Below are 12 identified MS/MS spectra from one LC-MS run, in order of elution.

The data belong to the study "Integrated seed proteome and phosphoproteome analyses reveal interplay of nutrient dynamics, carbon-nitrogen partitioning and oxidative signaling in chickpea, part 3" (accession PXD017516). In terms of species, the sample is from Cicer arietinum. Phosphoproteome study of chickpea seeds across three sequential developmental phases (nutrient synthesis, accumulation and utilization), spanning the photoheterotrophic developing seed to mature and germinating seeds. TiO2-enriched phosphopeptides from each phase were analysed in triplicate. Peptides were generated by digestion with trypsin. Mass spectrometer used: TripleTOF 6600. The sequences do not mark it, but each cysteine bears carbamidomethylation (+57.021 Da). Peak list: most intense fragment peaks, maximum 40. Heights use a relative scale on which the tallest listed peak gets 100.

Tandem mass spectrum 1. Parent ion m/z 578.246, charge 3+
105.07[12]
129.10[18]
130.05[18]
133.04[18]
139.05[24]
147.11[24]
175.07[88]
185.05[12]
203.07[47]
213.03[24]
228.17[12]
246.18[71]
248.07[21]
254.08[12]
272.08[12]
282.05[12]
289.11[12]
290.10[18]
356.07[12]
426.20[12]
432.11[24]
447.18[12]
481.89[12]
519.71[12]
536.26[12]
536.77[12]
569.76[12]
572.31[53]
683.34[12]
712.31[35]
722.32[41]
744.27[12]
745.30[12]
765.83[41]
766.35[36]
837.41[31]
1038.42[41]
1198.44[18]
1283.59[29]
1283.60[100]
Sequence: DSSCPDAYHQPNDVK
Chance of being right: 99%
Alternatives: -
Monoisotopic mass: 1731.7159 Da
Observed mass: 1731.716 Da
Order not fixed by the main ion series: D1-S2, P5-D6, A7-Y8, H9-Q10, P11-D13
Explained peaks: 1283.60 is y11, 175.07 is a2, 246.18 is y2, 572.31 is y5, 203.07 is b2, 722.32 is y12++, 765.83 is y13++, 712.31 is internal-PDAYHQ, 837.41 is y7, 147.11 is y1, 432.11 is b4-H2O, 248.07 is internal-SC, 129.10 is y1-H2O, 133.04 is immonium C(cam), 290.10 is b3, 272.08 is b3-H2O, 426.20 is internal-PNDV, 536.26 is y9++, 683.34 is y6-NH3, 744.27 is b13++

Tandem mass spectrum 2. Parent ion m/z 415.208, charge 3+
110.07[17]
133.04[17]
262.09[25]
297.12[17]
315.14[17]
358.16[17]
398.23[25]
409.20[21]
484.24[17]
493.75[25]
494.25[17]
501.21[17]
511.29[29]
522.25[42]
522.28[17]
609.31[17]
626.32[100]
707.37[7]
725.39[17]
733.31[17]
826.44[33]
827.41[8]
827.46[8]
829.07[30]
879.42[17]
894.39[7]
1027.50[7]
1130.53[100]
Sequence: ISGCTVDIGHGK
Chance of being right: 99%
Alternatives: -
Monoisotopic mass: 1242.6027 Da
Observed mass: 1242.602 Da
Order not fixed by the main ion series: I8-K12
Explained peaks: 626.32 is y6, 1130.53 is y11, 522.25 is y10++, 826.44 is y8, 511.29 is y5, 262.09 is internal-CT, 493.75 is y9++, 409.20 is prec-H2O+++, 110.07 is immonium H, 133.04 is immonium C(cam), 501.21 is b5-H2O, 609.31 is y6-NH3, 725.39 is y7, 733.31 is b7, 707.37 is y7-H2O

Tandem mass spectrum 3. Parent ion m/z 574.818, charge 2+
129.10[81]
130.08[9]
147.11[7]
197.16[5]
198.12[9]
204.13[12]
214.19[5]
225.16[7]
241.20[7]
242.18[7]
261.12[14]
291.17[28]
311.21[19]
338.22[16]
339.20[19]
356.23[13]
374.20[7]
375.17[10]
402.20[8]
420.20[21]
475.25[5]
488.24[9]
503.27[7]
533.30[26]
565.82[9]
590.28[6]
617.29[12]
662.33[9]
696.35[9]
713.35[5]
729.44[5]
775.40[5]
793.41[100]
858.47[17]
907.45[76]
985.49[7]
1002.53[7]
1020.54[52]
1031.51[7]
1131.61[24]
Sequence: KLNPYLESGK
Chance of being right: 99%
Alternatives: -
Monoisotopic mass: 1147.6237 Da
Observed mass: 1147.621 Da
Order not fixed by the main ion series: none
Explained peaks: 793.41 is y7, 129.10 is y1-H2O, 907.45 is y8, 1020.54 is y9, 291.17 is y3, 533.30 is y5, 420.20 is y4, 339.20 is b3-NH3, 858.47 is b7, 338.22 is b3-H2O, 261.12 is internal-PY, 356.23 is b3, 204.13 is y2, 375.17 is internal-NPY, 130.08 is y1-NH3, 565.82 is prec-H2O++, 696.35 is y6, 402.20 is y4-H2O, 147.11 is y1, 225.16 is b2-NH3, 242.18 is b2, 374.20 is internal-PYL, 985.49 is b9-NH3, 1002.53 is b9, 590.28 is internal-PYLES, 729.44 is b6, 214.19 is a2, 775.40 is y7-H2O

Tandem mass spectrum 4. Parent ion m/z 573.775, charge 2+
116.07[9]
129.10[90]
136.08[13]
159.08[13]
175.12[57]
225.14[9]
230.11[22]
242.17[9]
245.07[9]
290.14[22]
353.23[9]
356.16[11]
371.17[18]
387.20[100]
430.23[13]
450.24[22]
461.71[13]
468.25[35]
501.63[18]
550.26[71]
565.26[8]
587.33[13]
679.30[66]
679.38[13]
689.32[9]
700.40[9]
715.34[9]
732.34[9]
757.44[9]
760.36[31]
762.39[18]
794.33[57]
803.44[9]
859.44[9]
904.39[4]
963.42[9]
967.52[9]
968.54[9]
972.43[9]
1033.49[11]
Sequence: (pyro)-QLKDEYPDR
Chance of being right: 99%
Alternatives: -
Monoisotopic mass: 1145.5353 Da
Observed mass: 1145.535 Da
Order not fixed by the main ion series: Q1-L2
Explained peaks: 387.20 is y3, 550.26 is y4, 679.30 is y5, 175.12 is y1, 794.33 is y6, 468.25 is b4, 760.36 is b6, 290.14 is y2, 450.24 is b4-H2O, 136.08 is immonium Y, 461.71 is y7++, 245.07 is internal-DE, 972.43 is b8, 565.26 is prec-NH3++

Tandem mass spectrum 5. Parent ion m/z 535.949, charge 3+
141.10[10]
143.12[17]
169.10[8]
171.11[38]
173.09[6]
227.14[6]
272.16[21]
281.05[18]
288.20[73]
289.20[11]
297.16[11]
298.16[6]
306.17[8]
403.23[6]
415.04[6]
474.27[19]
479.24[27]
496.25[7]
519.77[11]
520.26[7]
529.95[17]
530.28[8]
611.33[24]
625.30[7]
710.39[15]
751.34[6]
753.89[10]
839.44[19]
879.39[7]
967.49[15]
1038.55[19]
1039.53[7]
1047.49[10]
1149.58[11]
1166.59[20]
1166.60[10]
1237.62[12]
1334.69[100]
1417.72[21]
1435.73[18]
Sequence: VATPAQAQEVHADLR
Chance of being right: 99%
Alternatives: -
Monoisotopic mass: 1604.8271 Da
Observed mass: 1604.825 Da
Order not fixed by the main ion series: L14-R15
Explained peaks: 1334.69 is y12, 288.20 is y2, 171.11 is b2, 479.24 is y13+++, 611.33 is y5, 272.16 is b3, 1417.72 is y13-H2O, 1166.59 is y10, 474.27 is y4, 1038.55 is y9, 839.44 is y7, 1435.73 is y13, 529.95 is prec-H2O+++, 143.12 is a2, 710.39 is y6, 967.49 is y8, 1237.62 is y11, 1149.58 is y10-NH3, 297.16 is y5-H2O++, 519.77 is y9++, 753.89 is y14++, 306.17 is y5++, 530.28 is prec-NH3+++, 496.25 is internal-PAQAQ, 625.30 is internal-PAQAQE, 403.23 is y3

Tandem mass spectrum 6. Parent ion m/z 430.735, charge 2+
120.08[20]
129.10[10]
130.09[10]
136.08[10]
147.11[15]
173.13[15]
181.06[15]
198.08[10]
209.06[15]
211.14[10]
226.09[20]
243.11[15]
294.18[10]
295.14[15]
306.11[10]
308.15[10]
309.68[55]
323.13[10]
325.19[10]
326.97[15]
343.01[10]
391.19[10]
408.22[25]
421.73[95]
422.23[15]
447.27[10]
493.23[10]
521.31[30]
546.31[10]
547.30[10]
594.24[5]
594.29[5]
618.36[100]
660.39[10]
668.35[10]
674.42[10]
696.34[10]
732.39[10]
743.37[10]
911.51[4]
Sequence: QNPINFK
Chance of being right: 99%
Alternatives: -
Monoisotopic mass: 859.4552 Da
Observed mass: 859.455 Da
Order not fixed by the main ion series: none
Explained peaks: 618.36 is y5, 421.73 is prec-H2O++, 309.68 is y5++, 521.31 is y4, 408.22 is y3, 120.08 is immonium F, 226.09 is b2-NH3, 147.11 is y1, 243.11 is b2, 422.23 is prec-NH3++, 129.10 is y1-H2O, 130.09 is y1-NH3, 211.14 is internal-PI, 294.18 is y2, 323.13 is b3-NH3, 325.19 is internal-NPI, 391.19 is y3-NH3, 696.34 is b6-H2O, 732.39 is y6

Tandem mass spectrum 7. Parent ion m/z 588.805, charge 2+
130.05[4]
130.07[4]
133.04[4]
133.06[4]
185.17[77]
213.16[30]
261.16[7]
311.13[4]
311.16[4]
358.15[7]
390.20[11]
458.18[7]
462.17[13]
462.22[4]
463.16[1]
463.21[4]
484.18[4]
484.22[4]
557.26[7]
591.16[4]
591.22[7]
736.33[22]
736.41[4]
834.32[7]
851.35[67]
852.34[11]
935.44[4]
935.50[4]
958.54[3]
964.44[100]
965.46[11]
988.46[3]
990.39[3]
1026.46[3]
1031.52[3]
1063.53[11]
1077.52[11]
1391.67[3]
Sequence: VILDCSVENK
Chance of being right: 90%
Alternatives: -
Monoisotopic mass: 1175.5856 Da
Observed mass: 1175.595 Da
Order not fixed by the main ion series: C5-V7, N9-K10
Explained peaks: 964.44 is y8, 185.17 is a2, 851.35 is y7, 213.16 is b2, 736.33 is y6, 462.17 is internal-DCSV, 390.20 is y3, 1077.52 is y9, 261.16 is y2, 834.32 is y7-NH3, 133.04 is immonium C(cam)

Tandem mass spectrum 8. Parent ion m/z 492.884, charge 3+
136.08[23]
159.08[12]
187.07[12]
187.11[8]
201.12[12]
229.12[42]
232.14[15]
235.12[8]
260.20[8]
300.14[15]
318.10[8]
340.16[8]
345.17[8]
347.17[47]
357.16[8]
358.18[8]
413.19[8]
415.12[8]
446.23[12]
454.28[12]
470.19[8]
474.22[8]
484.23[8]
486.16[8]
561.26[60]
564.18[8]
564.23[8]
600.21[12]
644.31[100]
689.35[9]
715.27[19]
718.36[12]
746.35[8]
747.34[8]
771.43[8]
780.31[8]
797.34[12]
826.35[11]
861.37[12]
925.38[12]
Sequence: DAIEGMNGQDVDGR
Chance of being right: 90%
Alternatives: -
Monoisotopic mass: 1475.6311 Da
Observed mass: 1475.630 Da
Order not fixed by the main ion series: D1-A2, I3-N7, G8-Q9, G13-R14
Explained peaks: 561.26 is y5, 347.17 is y3, 232.14 is y2, 187.07 is b2, 446.23 is y4, 746.35 is y7

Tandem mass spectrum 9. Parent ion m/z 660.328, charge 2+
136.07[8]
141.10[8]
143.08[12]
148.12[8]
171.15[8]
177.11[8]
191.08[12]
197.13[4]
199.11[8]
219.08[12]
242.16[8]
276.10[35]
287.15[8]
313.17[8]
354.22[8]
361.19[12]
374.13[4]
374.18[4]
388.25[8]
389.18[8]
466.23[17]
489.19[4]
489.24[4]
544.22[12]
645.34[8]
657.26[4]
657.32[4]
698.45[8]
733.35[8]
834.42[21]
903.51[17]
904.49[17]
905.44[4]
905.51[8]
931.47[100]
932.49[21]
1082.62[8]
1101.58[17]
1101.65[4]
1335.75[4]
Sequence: SMGLPTSEELQK
Chance of being right: 90%
Alternatives: -
Monoisotopic mass: 1318.6439 Da
Observed mass: 1318.641 Da
Order not fixed by the main ion series: S1-M2, T6-E9, L10-K12
Explained peaks: 931.47 is y8, 276.10 is b3, 834.42 is y7, 1101.58 is y10, 466.23 is y8++, 191.08 is a2, 219.08 is b2, 361.19 is a4, 544.22 is internal-PTSEE, 388.25 is y3, 389.18 is b4

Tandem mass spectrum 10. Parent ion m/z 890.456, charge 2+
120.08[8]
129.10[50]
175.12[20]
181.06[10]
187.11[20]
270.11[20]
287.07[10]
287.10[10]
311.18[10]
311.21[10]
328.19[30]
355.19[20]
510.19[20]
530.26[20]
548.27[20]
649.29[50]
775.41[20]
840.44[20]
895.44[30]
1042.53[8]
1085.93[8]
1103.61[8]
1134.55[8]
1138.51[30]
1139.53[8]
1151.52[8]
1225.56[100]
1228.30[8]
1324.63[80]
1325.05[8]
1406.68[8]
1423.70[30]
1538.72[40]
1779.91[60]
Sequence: KLDVVSNEVFSNCLR
Chance of being right: 90%
Alternatives: -
Monoisotopic mass: 1778.8985 Da
Observed mass: 1778.897 Da
Order not fixed by the main ion series: K1-L2, S6-E8, V9-R15
Explained peaks: 1225.56 is y10, 1324.63 is y11, 1779.91 is prec, 1538.72 is y13, 895.44 is y7, 1423.70 is y12, 187.11 is internal-VS, 120.08 is immonium F, 1406.68 is y12-NH3

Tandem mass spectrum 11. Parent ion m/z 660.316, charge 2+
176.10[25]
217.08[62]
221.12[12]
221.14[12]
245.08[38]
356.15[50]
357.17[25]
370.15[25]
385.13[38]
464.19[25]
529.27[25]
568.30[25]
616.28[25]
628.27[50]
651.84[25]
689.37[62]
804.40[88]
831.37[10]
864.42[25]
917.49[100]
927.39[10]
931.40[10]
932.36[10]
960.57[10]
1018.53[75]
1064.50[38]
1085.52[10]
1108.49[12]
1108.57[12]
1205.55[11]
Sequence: DEGTLDNWITR
Chance of being right: 99%
Alternatives: -
Monoisotopic mass: 1318.6153 Da
Observed mass: 1318.617 Da
Order not fixed by the main ion series: D1-E2, N7-R11
Explained peaks: 917.49 is y7, 804.40 is y6, 1018.53 is y8, 217.08 is a2, 689.37 is y5, 245.08 is b2, 385.13 is b4-H2O, 529.27 is y9-H2O++

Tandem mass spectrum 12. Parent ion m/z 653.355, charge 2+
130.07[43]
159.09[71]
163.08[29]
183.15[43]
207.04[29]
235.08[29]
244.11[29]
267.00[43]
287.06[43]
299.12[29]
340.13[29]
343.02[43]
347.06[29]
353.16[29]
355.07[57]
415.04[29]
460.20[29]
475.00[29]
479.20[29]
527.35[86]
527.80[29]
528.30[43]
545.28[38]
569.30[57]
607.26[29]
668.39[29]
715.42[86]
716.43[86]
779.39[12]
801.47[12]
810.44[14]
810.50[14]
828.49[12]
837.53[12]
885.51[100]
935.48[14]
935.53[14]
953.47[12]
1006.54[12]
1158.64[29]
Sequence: FSWGLGMPIVAK
Chance of being right: 90%
Alternatives: -
Monoisotopic mass: 1304.6951 Da
Observed mass: 1304.695 Da
Order not fixed by the main ion series: S2-W3, G6-M7, P8-K12
Explained peaks: 885.51 is y9, 527.35 is y5, 715.42 is y7, 159.09 is immonium W, 1158.64 is y11, 460.20 is b4-H2O, 527.80 is y10-NH3++, 828.49 is y8